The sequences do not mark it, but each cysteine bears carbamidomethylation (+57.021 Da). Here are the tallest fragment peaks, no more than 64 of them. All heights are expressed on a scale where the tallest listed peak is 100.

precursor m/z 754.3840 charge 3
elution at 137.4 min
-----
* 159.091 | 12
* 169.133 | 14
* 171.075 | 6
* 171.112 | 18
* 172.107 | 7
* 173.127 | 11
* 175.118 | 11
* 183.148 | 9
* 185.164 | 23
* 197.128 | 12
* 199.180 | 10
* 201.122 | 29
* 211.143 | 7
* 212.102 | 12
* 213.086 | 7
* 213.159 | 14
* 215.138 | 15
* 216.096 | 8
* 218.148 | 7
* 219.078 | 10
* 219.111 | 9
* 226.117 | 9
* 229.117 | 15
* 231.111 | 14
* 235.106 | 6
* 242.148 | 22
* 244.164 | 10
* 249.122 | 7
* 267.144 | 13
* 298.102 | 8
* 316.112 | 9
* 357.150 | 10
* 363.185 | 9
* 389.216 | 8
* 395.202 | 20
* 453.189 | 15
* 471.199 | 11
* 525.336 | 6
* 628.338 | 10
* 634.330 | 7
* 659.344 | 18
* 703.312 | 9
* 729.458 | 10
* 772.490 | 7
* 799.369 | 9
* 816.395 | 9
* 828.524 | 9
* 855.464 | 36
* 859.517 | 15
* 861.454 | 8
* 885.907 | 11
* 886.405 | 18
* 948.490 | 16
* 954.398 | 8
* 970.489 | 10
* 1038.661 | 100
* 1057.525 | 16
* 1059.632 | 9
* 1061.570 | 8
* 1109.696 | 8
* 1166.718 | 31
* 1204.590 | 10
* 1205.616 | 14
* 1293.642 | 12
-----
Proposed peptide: NNQFQALLQFSDPVNAQQAK - fairly high, 90%
Mods: none
Formula: C99H153N29O32
Theoretical neutral mass: 2260.1236 Da
Precursor error: +2.9 ppm
Intensity explained: 16%
Bond coverage: 7 of 19
Order not shown by the fragments: N1-Q3, F4-A6, L8-S11, P13-V14, N15-Q18, A19-K20
Peak identities:
  201.122 y2-NH3
  218.148 y2
  357.150 b3
  659.344 y6
  703.312 b6
  799.369 b7-NH3
  816.395 b7
  855.464 y8
  970.489 y9

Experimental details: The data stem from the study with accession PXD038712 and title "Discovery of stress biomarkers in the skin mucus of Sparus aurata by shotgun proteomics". Organism: Sparus aurata. Conditions of this sample: material: skin mucus; treatment: hypoxia. enzyme=trypsin. Acquisition instrument: Q Exactive.